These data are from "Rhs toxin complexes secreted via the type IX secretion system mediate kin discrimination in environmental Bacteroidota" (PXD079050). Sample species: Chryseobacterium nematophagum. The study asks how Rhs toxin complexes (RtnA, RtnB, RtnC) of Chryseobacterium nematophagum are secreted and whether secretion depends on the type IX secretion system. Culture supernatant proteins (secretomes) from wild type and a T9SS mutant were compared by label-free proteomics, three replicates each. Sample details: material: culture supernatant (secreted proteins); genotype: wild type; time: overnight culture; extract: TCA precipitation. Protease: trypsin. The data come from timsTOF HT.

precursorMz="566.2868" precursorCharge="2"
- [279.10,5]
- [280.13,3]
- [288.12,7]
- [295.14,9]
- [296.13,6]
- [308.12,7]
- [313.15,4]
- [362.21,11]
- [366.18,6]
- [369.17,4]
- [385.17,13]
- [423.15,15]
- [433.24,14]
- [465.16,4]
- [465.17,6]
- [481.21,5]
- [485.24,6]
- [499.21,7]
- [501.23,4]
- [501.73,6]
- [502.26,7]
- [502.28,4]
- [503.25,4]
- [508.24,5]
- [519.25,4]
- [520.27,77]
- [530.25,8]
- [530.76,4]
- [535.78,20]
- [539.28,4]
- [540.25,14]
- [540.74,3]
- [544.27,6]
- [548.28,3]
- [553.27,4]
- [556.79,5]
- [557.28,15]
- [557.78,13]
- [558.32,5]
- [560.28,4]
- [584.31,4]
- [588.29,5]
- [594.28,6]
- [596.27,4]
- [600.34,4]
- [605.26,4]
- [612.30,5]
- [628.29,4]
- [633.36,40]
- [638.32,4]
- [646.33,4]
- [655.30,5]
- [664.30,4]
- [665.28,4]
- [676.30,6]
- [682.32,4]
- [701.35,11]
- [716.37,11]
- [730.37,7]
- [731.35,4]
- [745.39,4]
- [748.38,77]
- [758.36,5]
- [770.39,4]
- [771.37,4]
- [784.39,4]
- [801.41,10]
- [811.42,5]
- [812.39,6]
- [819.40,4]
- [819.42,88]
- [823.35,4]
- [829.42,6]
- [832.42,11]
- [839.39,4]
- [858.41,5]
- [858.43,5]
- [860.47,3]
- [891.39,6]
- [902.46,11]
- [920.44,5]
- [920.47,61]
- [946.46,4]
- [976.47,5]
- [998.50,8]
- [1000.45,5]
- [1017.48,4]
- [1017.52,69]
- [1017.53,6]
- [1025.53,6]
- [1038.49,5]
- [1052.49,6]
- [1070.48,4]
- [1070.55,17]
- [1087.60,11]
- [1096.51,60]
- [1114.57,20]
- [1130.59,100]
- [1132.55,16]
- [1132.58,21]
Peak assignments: {"y3 +SQK": 362.21, "y4 +A": 433.24, "y5 +S": 520.27, "y6 +I": 633.36, "y7 +N[Deamidated]": 748.38, "y8 +A": 819.42, "y9 +T": 920.47, "y10 +P": 1017.52, "b3 +NPT": 313.15, "b5 +AN[Deamidated]": 499.21, "b6 +I": 612.30, "y5-H2O": 502.26, "y5-NH3": 503.25, "y7-H2O": 730.37, "y7-NH3": 731.35, "y8-H2O": 801.41, "y9-H2O": 902.46, "b3-H2O": 295.14, "b3-NH3": 296.13, "b4-H2O": 366.18, "b5-H2O": 481.21, "b6-H2O": 594.28, "b9-H2O": 839.39, "a6": 584.31, "parent-H2O++": 557.28, "parent-NH3++": 557.78, "int(TAN[Deamidated])": 288.12, "int(PTAN[Deamidated])": 385.17}
Rank 1: NPTAN[Deamidated]ISASQK, probability 99%
Modifications: deamidation on N5
Molecular formula: C46H78N14O19
Explained intensity: 49%
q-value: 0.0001
Residues whose order the peaks leave open: S9-K11